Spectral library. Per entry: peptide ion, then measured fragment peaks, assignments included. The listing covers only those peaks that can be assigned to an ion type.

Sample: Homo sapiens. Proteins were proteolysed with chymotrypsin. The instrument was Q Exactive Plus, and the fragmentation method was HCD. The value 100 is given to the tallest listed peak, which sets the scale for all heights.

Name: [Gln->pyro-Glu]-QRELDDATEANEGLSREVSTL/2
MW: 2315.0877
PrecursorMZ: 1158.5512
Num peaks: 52
189.087 3 internal ST
233.149 3 y2
251.111 2 b2-17
268.140 8 b2
320.178 2 y3
369.185 1 a3
380.155 5 b3-17
397.181 5 b3
482.270 1 a4
493.238 2 b4-17
510.266 5 b4
608.263 1 b5-17
625.292 79 b5
687.361 1 y6-17
704.389 2 y6
723.290 3 b6-17
740.318 100 b6
791.426 4 y7
794.330 2 b7-17
811.353 4 b7
884.902 4 b16(2+)
895.379 1 b8-17
912.406 2 b8
949.430 7 b17(2+)
961.530 20 y9
998.955 3 b18(2+)
1013.451 2 a9
1033.971 2 b19-17(2+)
1041.445 16 b9
1083.999 2 b20-18(2+)
1090.556 3 y10
1092.997 4 b20(2+)
1093.502 7 b20(2+) isotope
1112.481 4 b10
1149.543 23 parent-18(2+)
1150.043 47 parent-17(2+)
1187.590 1 y11-17
1204.621 4 y11
1226.520 3 b11
1275.654 17 y12
1355.568 14 b12
1404.697 3 y13
1412.586 2 b13
1505.757 4 y14
1525.682 3 b14
1558.768 2 y15-18
1576.779 49 y15
1673.803 2 y16-18
1674.803 2 y16-17
1691.809 29 y16
1806.815 1 y17
1919.921 2 y18
Certainty: 99%

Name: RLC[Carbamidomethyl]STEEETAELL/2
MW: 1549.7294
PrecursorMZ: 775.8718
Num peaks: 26
102.055 29 immonium E
132.102 19 y1
227.175 5 y2-18
245.186 47 y2
284.124 4 internal ETA-18
302.134 15 internal ETA
356.217 5 y3-18
430.226 8 b3
438.698 7 b7(2+)
503.217 13 b8(2+)
544.736 77 b9-18(2+)
553.741 27 b9(2+)
580.255 43 b10-18(2+)
618.306 7 b5
644.779 10 b11-18(2+)
645.278 11 b11-18(2+) isotope
747.342 26 b6
876.385 25 b7
1005.428 41 b8
1088.464 21 b9-18
1106.479 26 b9
1149.519 9 a10
1159.493 4 b10-18
1177.514 29 b10
1278.559 14 a11
1306.557 100 b11
Certainty: 99%

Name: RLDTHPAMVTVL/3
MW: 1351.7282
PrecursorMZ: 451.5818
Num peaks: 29
104.053 4 immonium M
110.071 5 immonium H
132.102 65 y1
141.102 4 internal PA-28
169.097 8 internal PA
173.128 4 internal VT-28
183.113 3 internal VT-18
201.123 4 internal VT
229.118 2 internal LD
231.169 6 y2
300.137 6 internal PAM
312.166 10 b5(2+)
360.692 11 b6(2+)
385.220 12 b3
387.702 2 b7-17(2+)
396.211 100 b7(2+)
399.206 3 internal PAMV
407.201 1 internal THPA
431.229 4 internal MVTV
461.731 71 b8(2+)
486.262 3 b4
511.265 22 b9(2+)
552.783 84 b10-18(2+)
561.785 4 b10(2+)
595.328 3 a5
605.309 1 b5-18
623.326 48 b5
791.412 6 b7
1104.559 2 b10-18
Certainty: 99%

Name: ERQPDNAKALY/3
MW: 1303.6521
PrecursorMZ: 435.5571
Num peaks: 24
101.071 8 immonium Q
102.055 13 a1
136.076 100 immonium Y
182.081 84 y1
268.140 16 b2-18
269.124 9 b2-17
286.149 12 b2
385.220 10 internal NAKA
396.199 48 b3-18
397.186 10 b3-17
414.208 33 b3
494.299 15 y4
496.748 29 b9-18(2+)
505.753 21 b9(2+)
553.287 6 b10-18(2+)
562.293 7 b10(2+)
565.330 7 y5
626.287 14 b5
679.369 6 y6
722.316 6 b6-18
740.333 7 b6
793.359 10 b7-18
794.348 7 b7-17
811.365 15 b7
Certainty: 99%